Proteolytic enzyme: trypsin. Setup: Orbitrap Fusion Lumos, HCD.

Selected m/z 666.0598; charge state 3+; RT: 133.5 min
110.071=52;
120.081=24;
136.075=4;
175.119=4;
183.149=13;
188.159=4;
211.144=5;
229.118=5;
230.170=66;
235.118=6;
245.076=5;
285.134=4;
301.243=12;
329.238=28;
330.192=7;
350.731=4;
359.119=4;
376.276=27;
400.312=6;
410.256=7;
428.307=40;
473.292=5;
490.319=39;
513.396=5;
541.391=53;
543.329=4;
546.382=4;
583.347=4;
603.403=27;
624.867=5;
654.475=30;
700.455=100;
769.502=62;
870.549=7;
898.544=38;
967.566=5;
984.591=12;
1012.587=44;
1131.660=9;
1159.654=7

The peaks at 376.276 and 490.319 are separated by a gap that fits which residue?
Gap: 114.043 | Match: asparagine (N) | Residue mass: 114.043

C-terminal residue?
It is lysine (K).

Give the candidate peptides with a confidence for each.
[TMT6plex]-VVLLDENFHPLNK[TMT6plex]
Estimated confidence: high
Alternative assignments: none

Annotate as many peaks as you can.
- Imm-H, 110.071
- Imm-F, 120.081
- int. PL-28, 183.149
- int. PL, 211.144
- int. LD, 229.118
- tag ion, 230.170
- int. HP, 235.118
- int. DE, 245.076
- int. FH, 285.134
- a1, 301.243
- b1, 329.238
- y4(2+), 350.731
- int. DEN, 359.119
- y1, 376.276
- a2, 400.312
- b2, 428.307
- y2-17, 473.292
- y2, 490.319
- a3, 513.396
- b3, 541.391
- y3, 603.403
- b4, 654.475
- y4, 700.455
- b5, 769.502
- a6, 870.549
- b6, 898.544
- y6, 984.591
- b7, 1012.587
- a8, 1131.660
- b8, 1159.654

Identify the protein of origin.
Alpha-2-macroglobulin (A2M, A0A8D1JCS4), residues 148 to 160; number of other genes with the same peptide: 6.

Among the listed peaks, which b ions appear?
b1, b2, b3, b4, b5, b6, b7 and b8.

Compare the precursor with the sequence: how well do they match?
The error is +0.8 ppm relative to the theoretical m/z of 666.0592.

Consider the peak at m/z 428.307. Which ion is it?
That's b2 at m/z 428.307, in other words the first 2 residues (VV), charge 1+.